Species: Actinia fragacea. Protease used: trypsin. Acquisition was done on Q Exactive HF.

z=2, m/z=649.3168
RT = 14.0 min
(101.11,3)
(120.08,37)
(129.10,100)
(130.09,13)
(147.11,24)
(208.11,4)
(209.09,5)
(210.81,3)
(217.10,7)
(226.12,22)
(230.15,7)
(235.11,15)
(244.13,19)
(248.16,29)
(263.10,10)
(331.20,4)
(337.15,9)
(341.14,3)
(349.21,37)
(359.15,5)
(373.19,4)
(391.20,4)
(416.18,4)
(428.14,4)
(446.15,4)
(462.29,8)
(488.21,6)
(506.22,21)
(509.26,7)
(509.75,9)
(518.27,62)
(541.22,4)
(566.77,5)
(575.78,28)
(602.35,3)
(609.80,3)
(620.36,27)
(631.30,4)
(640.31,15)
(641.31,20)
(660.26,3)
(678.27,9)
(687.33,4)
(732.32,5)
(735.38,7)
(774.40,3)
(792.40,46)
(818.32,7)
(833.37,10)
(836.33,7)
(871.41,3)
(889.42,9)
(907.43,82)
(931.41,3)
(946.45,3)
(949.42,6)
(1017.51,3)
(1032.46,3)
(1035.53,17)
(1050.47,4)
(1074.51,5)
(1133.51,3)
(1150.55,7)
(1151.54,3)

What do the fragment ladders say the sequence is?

At charge 2+, a precursor m/z of 649.3168 gives a neutral mass of 1296.619 Da.

The y-ion series, read from the C-terminus, with a start of 19.018 (water plus a proton):
y1 147.11: +128.09 = K
y2 248.16: +101.05 = T
y3 349.21: +101.05 = T
y4 462.29: +113.08 = L/I
y6 620.36: +158.07 = possibly A + S, or G + T (order not shown)
y7 735.38: +115.02 = D
y8 792.40: +57.02 = G
y9 907.43: +115.03 = D
y10 1035.53: +128.10 = K
y11 1150.55: +115.02 = D
From the end of the y ladder to the whole peptide (MH+): 147.08 = F

From a start of one proton (1.007), the b ions read from the N-terminal end:
b2 263.10: +262.09 = possibly D + F, or M + M (order not shown)
b3 391.20: +128.10 = K
b4 506.22: +115.02 = D
b6 678.27: +172.05 = possibly D + G (order not shown)
b8 836.33: +158.06 = possibly A + S, or G + T (order not shown)
b9 949.42: +113.09 = L/I
b10 1050.47: +101.05 = T
From the last b ion to the whole peptide (MH+, less water): 229.15 = possibly K + T (order not shown)

What the steps support is FDKDGD[158.06 Da]LTTK; they leave the rest open. Read L as L or I.

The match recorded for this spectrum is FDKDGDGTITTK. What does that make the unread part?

158.06 Da is GT, whose residues add up to 158.069.
Its calculated mass is 1296.620 Da, and the precursor gives 1296.619.

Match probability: 0.99
Assigned peaks: immonium K at 101.11, immonium F at 120.08, y1-H2O at 129.10, y1-NH3 at 130.09, y1 at 147.11, y2-H2O at 230.15, a2 at 235.11, internal DK at 244.13, y2 at 248.16, b2 at 263.10, y3-H2O at 331.20, y3 at 349.21, internal DKD at 359.15, b3-H2O at 373.19, b3 at 391.20, internal DKDG at 416.18, y4 at 462.29, b4-H2O at 488.21, b4 at 506.22, y10-H2O++ at 509.26, y10-NH3++ at 509.75, y10++ at 518.27, y11-H2O++ at 566.77, y11++ at 575.78, y6-H2O at 602.35, y6 at 620.36, prec-H2O++ at 640.31, b6-H2O at 660.26, b6 at 678.27, y7 at 735.38, y8-H2O at 774.40, y8 at 792.40, b8-H2O at 818.32, b8 at 836.33, y9-H2O at 889.42, y9 at 907.43, b9-H2O at 931.41, b9 at 949.42, y10-H2O at 1017.51, b10-H2O at 1032.46, y10 at 1035.53, b10 at 1050.47, b11-H2O at 1133.51, y11 at 1150.55